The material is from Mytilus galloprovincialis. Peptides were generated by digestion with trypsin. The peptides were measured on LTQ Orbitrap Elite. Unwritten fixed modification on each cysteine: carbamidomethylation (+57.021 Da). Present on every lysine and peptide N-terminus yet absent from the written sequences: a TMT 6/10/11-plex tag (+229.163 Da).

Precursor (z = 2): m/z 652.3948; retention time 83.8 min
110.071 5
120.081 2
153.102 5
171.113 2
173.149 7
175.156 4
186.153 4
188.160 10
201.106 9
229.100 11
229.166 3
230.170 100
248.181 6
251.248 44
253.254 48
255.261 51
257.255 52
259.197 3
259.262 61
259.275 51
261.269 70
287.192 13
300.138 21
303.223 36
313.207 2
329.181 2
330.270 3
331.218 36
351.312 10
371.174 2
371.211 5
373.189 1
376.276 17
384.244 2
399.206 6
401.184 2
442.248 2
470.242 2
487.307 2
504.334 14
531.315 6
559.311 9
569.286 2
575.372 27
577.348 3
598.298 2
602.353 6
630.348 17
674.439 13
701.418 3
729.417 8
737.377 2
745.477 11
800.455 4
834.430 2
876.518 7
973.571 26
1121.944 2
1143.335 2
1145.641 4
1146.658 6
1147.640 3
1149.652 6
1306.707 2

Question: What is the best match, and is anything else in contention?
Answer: TPMAVAQK, secure, 99%

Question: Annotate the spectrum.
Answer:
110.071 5 n/a
120.081 2 n/a
153.102 5 n/a
171.113 2 n/a
173.149 7 n/a
175.156 4 n/a
186.153 4 n/a
188.160 10 n/a
201.106 9 n/a
229.100 11 n/a
229.166 3 n/a
230.170 100 cleaved tag
248.181 6 n/a
251.248 44 n/a
253.254 48 n/a
255.261 51 n/a
257.255 52 n/a
259.197 3 n/a
259.262 61 n/a
259.275 51 n/a
261.269 70 n/a
287.192 13 n/a
300.138 21 internal PMA
303.223 36 a1
313.207 2 n/a
329.181 2 n/a
330.270 3 n/a
331.218 36 b1
351.312 10 n/a
371.174 2 n/a
371.211 5 n/a
373.189 1 internal MAVA
376.276 17 y1
384.244 2 n/a
399.206 6 internal PMAV
401.184 2 n/a
442.248 2 n/a
470.242 2 internal PMAVA
487.307 2 y2-NH3
504.334 14 y2
531.315 6 a3
559.311 9 b3
569.286 2 n/a
575.372 27 y3
577.348 3 n/a
598.298 2 internal PMAVAQ
602.353 6 a4
630.348 17 b4
674.439 13 y4
701.418 3 a5
729.417 8 b5
737.377 2 n/a
745.477 11 y5
800.455 4 b6
834.430 2 n/a
876.518 7 y6
973.571 26 y7
1121.944 2 n/a
1143.335 2 n/a
1145.641 4 n/a
1146.658 6 n/a
1147.640 3 n/a
1149.652 6 n/a
1306.707 2 n/a